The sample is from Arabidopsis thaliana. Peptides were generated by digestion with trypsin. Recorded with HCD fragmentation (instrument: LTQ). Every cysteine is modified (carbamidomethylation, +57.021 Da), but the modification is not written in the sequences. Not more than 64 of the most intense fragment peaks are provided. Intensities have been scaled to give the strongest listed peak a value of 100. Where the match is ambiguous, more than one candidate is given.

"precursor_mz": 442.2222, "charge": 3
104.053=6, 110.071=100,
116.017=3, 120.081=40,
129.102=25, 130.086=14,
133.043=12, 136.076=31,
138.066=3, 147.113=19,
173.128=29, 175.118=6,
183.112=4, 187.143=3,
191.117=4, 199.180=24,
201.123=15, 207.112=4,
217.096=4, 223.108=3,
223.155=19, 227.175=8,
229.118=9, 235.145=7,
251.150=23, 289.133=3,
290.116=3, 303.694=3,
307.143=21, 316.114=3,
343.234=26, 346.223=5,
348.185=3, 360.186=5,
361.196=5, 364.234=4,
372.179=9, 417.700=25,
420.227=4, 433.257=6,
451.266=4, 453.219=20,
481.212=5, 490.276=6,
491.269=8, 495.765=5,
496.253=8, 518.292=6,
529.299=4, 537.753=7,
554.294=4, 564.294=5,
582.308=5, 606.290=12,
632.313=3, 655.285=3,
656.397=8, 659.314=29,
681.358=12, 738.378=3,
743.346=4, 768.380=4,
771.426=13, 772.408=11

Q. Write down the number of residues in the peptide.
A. Its length is 11 residues.

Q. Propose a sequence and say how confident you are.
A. HLLSMHDAICK
Match probability: 99%

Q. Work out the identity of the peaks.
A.
y1 +K: 147.113
y2 +C: 307.143
y3 +I: 420.227
y4 +A: 491.269
y5 +D: 606.290
y6 +H: 743.346
y6(2+): 372.179
y8(2+) +SM: 481.212
y9(2+) +L: 537.753
b2 +HL: 251.150
b3 +L: 364.234
b4 +S: 451.266
b5 +M: 582.308
b6(2+) +H: 360.186
b7(2+) +D: 417.700
b8(2+) +A: 453.219
y1-18: 129.102
y1-17: 130.086
y2-18: 289.133
y2-17: 290.116
b3-18: 346.223
b4-18: 433.257
b5-18: 564.294
a2: 223.155
int. LS-28: 173.128
int. LS-18: 183.112
int. LL-28: 199.180
int. LS: 201.123
int. LL: 227.175
imm M: 104.053
imm H: 110.071
imm C(cam): 133.043